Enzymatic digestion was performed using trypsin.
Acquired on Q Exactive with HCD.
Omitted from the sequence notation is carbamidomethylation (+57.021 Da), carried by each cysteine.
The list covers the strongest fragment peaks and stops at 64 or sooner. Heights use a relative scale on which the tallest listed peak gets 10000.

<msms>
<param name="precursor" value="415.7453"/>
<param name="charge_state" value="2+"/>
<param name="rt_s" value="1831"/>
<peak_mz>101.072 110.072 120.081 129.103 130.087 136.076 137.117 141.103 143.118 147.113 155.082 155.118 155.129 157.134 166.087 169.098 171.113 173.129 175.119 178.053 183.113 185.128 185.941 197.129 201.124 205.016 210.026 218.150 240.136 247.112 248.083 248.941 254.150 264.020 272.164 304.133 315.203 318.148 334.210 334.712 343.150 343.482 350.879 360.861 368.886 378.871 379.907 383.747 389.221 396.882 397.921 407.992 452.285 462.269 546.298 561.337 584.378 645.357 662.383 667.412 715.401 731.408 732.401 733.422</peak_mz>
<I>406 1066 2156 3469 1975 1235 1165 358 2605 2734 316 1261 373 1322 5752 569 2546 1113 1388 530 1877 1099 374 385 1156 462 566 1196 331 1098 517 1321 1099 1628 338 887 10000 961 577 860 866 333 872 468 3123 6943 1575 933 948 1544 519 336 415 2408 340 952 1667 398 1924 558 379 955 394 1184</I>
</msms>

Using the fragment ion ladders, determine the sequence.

Precursor m/z = 415.7453, charge = 2+, neutral mass = 829.476 Da.

y ladder, starting at 19.018 for water plus a proton, read from the C-terminus:
y1 147.113: +128.095 = K
y2 218.150: +71.037 = A
y3 315.203: +97.053 = P
y? 584.378: +269.175 = a gap that could be L/I + R
y? 731.408: +147.030 = M(+15.99)
MH+ - last y ion: 99.08 = V

b-ion ladder, read starting at the N-terminus, from a single proton (1.007):
b2 247.112: +246.105 = a gap that could be M(+15.99) + V
b3 304.133: +57.021 = G

From b 304.133, y 315.203 and the neutral mass: 212.15 = a gap that could be L/I + V

Result: VM(ox)G{212.15}PAK, incomplete where a mass is shown.

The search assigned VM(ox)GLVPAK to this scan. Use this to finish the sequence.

- LV: calculated 212.152, observed 212.15
Total: 829.473 Da calculated, 829.476 Da from the precursor.

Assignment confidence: 0.99
Identified fragments: 129.103 -> y_1-H2O; 130.087 -> y_1-NH3; 147.113 -> y_1; 183.113 -> b_2-CH4SO; 201.124 -> y_2-NH3; 218.150 -> y_2; 240.136 -> b_3-CH4SO; 247.112 -> b_2; 304.133 -> b_3; 315.203 -> y_3; 318.148 -> internal M(ox)GL; 383.747 -> parent-CH4SO^2+; 452.285 -> b_5-CH4SO; 584.378 -> y_6; 667.412 -> y_7-CH4SO; 731.408 -> y_7